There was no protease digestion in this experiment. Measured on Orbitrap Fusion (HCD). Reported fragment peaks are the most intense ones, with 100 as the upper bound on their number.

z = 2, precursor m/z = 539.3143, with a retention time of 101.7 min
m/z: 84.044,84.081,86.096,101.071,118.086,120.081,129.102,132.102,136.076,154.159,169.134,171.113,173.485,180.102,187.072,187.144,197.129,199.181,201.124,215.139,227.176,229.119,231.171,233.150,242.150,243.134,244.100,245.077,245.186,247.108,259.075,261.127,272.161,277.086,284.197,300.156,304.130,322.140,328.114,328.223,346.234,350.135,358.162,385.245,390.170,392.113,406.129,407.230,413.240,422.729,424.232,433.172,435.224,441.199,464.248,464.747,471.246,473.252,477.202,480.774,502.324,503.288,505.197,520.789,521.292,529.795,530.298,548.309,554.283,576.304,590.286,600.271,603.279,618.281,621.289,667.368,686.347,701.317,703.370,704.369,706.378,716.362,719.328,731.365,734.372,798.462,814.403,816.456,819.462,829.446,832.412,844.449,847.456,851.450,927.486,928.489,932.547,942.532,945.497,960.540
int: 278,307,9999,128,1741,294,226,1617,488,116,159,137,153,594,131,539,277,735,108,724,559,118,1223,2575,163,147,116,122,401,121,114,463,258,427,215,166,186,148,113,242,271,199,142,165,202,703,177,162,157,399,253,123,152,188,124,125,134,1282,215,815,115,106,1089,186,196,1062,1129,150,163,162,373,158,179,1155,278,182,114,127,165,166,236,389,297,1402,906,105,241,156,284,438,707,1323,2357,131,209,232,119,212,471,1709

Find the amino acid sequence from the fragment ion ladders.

At charge 2+, a precursor m/z of 539.3143 gives a neutral mass of 1076.614 Da.

Beginning at water plus a proton (19.018), read the y ions from the C-terminus:
y1 118.086: +99.068 = V
y2 231.171: +113.085 = L/I
y ion 502.324: +271.153 = an unresolved gap
y ion 851.450: +349.126 = tentatively W + Y, order unknown
How far from the last y ion to MH+? 226.17 = perhaps L/I + L/I

The b series is read from the N-terminus and starts from a proton (1.007):
b2 227.176: +226.169 = perhaps L/I + L/I
b3 284.197: +57.021 = G
b4 413.240: +129.043 = E
b5 576.304: +163.064 = Y
b7 734.372: +158.068 = tentatively A + S, or G + T, order unknown
b8 847.456: +113.084 = L/I
b9 960.540: +113.084 = L/I
How far from the last b ion to MH+ minus water? 99.07 = V

The steps fix [226.169 Da]GEY[158.068 Da]LLV, where a mass stands for residues that they leave open. L stands for leucine or isoleucine, which have the same mass.

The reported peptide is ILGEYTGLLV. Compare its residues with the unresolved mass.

226.169 Da is IL, whose residues add up to 226.168.
158.068 Da is TG, whose residues add up to 158.069.
Whole peptide: calculated 1076.612 Da, measured 1076.614.

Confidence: firm, 99%
Ions assigned: 86.096 [L/I immonium] | 847.456 [b8] | 118.086 [y1] | 960.540 [b9] | 231.171 [y2] | 734.372 [b7] | 199.181 [a2] | 227.176 [b2] | 136.076 [Y immonium] | 829.446 [b8-H2O] | 716.362 [b7-H2O] | 819.462 [a8] | 84.044 [E-H2O immonium] | 272.161 [internal TGL] | 706.378 [a7] | 284.197 [b3] | 942.532 [b9-H2O] | 350.135 [internal GEY] | 304.130 [internal YTG-H2O] | 300.156 [internal LGE] | 385.245 [a4] | 576.304 [b5] | 413.240 [b4] | 435.224 [internal YTGL] | 548.309 [a5] | 322.140 [internal YTG] | 171.113 [internal LG] | 187.072 [internal GE] | 851.450 [y8] | 932.547 [a9] | 502.324 [y5]